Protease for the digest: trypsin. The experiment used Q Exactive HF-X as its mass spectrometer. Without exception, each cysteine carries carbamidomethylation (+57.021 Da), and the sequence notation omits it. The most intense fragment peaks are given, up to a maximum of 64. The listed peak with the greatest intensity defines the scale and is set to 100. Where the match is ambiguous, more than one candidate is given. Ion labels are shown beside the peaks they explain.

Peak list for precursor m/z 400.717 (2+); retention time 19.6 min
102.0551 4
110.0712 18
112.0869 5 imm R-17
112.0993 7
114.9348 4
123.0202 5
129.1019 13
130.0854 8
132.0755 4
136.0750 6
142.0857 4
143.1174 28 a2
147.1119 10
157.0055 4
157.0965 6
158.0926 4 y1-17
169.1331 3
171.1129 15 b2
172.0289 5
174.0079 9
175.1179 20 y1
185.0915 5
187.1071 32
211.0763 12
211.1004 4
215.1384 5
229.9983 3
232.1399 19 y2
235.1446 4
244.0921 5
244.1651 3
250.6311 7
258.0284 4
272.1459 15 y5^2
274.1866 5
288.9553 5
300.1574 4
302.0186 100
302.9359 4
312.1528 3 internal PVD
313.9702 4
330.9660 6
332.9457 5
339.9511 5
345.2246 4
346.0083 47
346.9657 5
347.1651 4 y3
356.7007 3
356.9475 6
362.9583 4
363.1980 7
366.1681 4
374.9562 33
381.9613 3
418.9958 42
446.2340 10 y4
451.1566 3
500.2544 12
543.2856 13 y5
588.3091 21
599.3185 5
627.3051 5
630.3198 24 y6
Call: AVSPVDGR (0.99)
Mods: none | Explained intensity: 23% | Observed mass: 799.419 Da